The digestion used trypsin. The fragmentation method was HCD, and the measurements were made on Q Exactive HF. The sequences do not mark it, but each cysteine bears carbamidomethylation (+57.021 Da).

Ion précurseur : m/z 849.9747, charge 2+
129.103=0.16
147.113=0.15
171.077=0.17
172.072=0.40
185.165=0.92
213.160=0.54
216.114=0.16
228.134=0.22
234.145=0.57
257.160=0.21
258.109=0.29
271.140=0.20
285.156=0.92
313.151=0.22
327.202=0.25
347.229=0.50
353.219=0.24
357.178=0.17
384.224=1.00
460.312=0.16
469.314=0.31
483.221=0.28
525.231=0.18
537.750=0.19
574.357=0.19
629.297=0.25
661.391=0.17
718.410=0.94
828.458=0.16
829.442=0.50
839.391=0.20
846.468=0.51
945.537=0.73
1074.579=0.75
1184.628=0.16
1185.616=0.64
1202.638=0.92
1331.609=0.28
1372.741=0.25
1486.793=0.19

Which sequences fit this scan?
VINGIQEVQGSNILSK
How sure: confident

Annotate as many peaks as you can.
384.224 b4
718.410 y7
185.165 a2
285.156 int ING
1202.638 y11
1074.579 y10
945.537 y9
1185.616 y11-NH3
234.145 y2
213.160 b2
846.468 y8
829.442 y8-NH3
347.229 y3
172.072 int NG
258.109 int QE
327.202 b3
1372.741 y13
228.134 int IN
1486.793 y14
574.357 y5
357.178 int QEV
661.391 y6
1184.628 y11-H2O
460.312 y4
828.458 y8-H2O
129.103 y1-H2O
147.113 y1

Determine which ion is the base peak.
That peak, m/z 384.224, is b4: the first 4 residues (VING), charge 1+.

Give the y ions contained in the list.
y1, y2, y3, y4, y5, y6, y7, y8, y9, y10, y11, y13 and y14.

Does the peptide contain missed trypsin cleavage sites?
Zero missed sites.